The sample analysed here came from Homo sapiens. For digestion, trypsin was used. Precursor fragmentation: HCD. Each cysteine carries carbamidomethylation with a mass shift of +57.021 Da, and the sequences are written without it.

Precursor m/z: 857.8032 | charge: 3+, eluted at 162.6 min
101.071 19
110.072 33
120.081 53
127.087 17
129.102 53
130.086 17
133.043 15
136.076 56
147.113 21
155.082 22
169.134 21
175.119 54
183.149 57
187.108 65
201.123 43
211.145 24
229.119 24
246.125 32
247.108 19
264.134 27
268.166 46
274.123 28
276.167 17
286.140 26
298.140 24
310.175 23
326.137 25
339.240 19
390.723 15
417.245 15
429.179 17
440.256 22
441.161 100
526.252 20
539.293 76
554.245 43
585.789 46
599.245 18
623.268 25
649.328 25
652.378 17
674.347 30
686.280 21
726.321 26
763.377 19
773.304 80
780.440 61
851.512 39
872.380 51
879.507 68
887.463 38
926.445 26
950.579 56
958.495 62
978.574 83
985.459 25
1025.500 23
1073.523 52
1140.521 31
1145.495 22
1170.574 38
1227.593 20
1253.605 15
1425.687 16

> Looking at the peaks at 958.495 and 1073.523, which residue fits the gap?
A difference of 115.028 is observed; it matches asparagine (N) with deamidation, residue mass 115.027.

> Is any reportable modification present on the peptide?
Yes, modified as follows: deamidation on N16.

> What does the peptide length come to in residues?
24 residues long.

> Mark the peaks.
  175.119 y1 +R
  417.245 y3 +LE
  674.347 y5 +QE
  887.463 y7 +NV
  958.495 y8 +A
  1073.523 y9 +N[+0.9840]
  1170.574 y10 +P
  585.789 y10 2+
  1227.593 y11 +G
  539.293 b5
  652.378 b6 +I
  780.440 b7 +Q
  390.723 b7 2+
  879.507 b8 +V
  440.256 b8 2+
  978.574 b9 +V
  127.087 b2-NH3 2+
  851.512 a8
  950.579 a9
  268.166 int LPG
  286.140 int GDI
  101.071 imm. Q

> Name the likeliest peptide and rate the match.
#1 RLPGDIQVVPIGVGPN[+0.9840]ANVQELER (confidence 99%)

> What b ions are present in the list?
b5, b6, b7, b8 and b9.